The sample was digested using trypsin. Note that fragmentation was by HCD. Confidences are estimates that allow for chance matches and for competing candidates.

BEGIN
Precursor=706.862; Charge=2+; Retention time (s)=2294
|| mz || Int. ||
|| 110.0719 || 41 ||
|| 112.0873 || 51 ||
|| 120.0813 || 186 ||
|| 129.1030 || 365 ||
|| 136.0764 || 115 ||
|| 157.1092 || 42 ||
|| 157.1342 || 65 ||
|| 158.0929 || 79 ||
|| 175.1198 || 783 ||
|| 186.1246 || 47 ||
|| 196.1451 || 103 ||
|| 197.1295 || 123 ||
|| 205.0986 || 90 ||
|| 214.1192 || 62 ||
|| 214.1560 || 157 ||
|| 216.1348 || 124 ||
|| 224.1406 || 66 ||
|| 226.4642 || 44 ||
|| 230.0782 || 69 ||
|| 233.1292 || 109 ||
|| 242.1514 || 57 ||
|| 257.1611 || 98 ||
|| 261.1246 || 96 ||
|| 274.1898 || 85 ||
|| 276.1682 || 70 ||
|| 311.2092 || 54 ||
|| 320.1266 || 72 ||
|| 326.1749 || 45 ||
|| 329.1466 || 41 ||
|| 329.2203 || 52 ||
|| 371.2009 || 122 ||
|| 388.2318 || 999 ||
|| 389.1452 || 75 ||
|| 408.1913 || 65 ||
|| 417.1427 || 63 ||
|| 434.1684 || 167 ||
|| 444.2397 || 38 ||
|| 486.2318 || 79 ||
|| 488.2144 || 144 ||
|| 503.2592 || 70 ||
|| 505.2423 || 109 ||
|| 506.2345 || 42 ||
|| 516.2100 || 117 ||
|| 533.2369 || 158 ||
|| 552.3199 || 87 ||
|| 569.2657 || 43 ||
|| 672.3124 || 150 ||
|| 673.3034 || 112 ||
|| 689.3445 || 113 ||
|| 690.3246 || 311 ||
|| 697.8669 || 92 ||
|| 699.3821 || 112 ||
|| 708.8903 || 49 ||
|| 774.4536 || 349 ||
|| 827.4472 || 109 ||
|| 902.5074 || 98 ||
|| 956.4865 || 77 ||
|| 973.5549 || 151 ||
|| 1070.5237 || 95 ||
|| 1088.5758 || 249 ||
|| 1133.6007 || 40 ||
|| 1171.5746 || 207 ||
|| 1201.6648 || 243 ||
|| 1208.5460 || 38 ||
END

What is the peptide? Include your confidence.
QLTNEQFYITR
Assignment confidence: 99%

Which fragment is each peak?
| m/z | ion |
|---|---|
| 175.12 | y_1 |
| 1171.57 | y_9 |
| 120.08 | immonium F |
| 214.16 | a_2 |
| 136.08 | immonium Y |
| 699.38 | y_5 |
| 827.45 | y_6 |
| 1070.52 | y_8 |
| 697.87 | parent-H2O++ |
| 552.32 | y_4 |
| 158.09 | y_1-NH3 |
| 956.49 | y_7 |
| 276.17 | y_2 |
| 224.14 | b_2-H2O |
| 242.15 | b_2 |
| 112.09 | immonium R-NH3 |
| 326.17 | b_3-NH3 |
| 569.27 | b_5-NH3 |
| 157.11 | y_1-H2O |

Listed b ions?
b2.